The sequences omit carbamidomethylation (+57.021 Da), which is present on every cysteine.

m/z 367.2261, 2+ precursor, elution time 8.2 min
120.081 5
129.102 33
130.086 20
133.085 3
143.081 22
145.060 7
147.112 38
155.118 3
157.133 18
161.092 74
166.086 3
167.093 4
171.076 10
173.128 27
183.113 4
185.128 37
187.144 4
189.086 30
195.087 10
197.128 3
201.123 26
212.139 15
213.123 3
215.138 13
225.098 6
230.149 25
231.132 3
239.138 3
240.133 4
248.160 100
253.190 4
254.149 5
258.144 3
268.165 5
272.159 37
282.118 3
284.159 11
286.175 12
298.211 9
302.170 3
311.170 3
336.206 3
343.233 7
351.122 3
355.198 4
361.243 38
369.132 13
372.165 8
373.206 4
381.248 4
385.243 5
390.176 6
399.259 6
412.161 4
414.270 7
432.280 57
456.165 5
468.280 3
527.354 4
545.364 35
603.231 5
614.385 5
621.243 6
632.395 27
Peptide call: TLSATLK - likely, 70%
Precursor neutral mass: 732.438 Da
Peak annotations:
129.10 y(1)-H2O
130.09 y(1)-NH3
147.11 y(1)
187.14 a(2)
197.13 b(2)-H2O
215.14 b(2)
254.15 internal-LSA-H2O
268.17 internal-ATL-H2O
272.16 internal-LSA
284.16 b(3)-H2O
286.18 internal-ATL
302.17 b(3)
343.23 y(3)-H2O
355.20 b(4)-H2O
361.24 y(3)
373.21 b(4)
414.27 y(4)-H2O
432.28 y(4)
614.39 y(6)-H2O
632.40 y(6)

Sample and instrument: Proteolysis: trypsin. Fragmentation was carried out by HCD, with Q Exactive HF as the instrument.